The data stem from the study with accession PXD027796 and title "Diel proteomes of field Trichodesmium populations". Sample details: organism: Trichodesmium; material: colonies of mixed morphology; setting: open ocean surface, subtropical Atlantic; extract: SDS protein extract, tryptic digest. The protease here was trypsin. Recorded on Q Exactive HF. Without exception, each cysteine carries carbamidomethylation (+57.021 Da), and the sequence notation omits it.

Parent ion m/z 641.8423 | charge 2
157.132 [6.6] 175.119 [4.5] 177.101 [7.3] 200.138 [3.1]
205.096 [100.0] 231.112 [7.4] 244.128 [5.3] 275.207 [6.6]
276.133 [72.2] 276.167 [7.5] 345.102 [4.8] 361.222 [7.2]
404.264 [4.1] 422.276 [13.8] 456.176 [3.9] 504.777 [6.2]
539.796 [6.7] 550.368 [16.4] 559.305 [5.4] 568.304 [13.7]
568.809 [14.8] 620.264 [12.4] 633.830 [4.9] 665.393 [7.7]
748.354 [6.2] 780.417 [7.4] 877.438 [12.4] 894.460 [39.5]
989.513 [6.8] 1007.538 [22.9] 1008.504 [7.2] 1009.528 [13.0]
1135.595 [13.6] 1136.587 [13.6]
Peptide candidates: {"FGALNDDKFKK": 0.99}
Formula: C59H91N15O17
Calculated monoisotopic mass: 1281.6717 Da
Error: -1.3 ppm
Bonds covered: 10 of 10
Neutral mass: 1281.670 Da
Order not fixed by the main ion series: none
Fragment matches: {"275.207": "y2", "422.276": "y3", "550.368": "y4", "665.393": "y5", "780.417": "y6", "894.460": "y7", "1007.538": "y8", "539.796": "y9²⁺", "1135.595": "y10", "568.304": "y10²⁺", "205.096": "b2", "276.133": "b3", "1136.587": "b10", "404.264": "y3-H2O", "877.438": "y7-NH3", "559.305": "y10-H2O²⁺", "177.101": "a2", "244.128": "int(DK)", "276.167": "int(KF)", "345.102": "int(NDD)", "568.809": "y10²⁺+i"}